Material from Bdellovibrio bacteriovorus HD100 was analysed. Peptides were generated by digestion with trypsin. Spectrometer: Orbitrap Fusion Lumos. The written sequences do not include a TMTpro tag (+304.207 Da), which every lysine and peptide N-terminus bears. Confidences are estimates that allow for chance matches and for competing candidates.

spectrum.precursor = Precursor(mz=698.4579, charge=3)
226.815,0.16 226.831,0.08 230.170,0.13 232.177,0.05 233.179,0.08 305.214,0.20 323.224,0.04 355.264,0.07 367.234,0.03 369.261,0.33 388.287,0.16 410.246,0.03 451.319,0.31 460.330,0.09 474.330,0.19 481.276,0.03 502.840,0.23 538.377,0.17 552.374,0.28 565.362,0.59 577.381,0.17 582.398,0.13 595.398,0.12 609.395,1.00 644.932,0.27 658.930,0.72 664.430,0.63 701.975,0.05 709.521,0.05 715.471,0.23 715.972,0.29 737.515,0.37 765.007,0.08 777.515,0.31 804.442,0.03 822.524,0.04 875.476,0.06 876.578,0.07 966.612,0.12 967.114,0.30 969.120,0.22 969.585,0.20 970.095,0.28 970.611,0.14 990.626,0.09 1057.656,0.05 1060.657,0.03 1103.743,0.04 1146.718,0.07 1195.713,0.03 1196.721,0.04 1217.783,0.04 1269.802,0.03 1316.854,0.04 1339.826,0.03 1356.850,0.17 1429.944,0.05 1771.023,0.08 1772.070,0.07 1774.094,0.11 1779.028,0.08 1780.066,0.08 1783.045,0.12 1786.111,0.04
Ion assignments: 451.319 -> y1 | 565.362 -> y2 | 664.430 -> y3 | 777.515 -> y4 | 876.578 -> y5 | 990.626 -> y6 | 1146.718 -> y8 | 1356.850 -> y10 | 737.515 -> b1 | 369.261 -> b1^2 | 474.330 -> b3^2 | 502.840 -> b4^2 | 1103.743 -> b5 | 552.374 -> b5^2 | 1217.783 -> b6 | 609.395 -> b6^2 | 1316.854 -> b7 | 658.930 -> b7^2 | 1429.944 -> b8 | 715.471 -> b8^2 | 765.007 -> b9^2 | 1339.826 -> y10-NH3 | 709.521 -> a1 | 367.234 -> internal PIGV | 481.276 -> internal PIGVN | 305.214 -> intact tag | 715.972 -> b8^2 M+1
Likeliest peptide: KPIGVNVIVNK
Assignment confidence: 99%
Calculated mass: 2092.3554 Da
Precursor mass error: -1.7 ppm
Explained intensity: 62%
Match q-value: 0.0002
Neutral mass: 2092.352 Da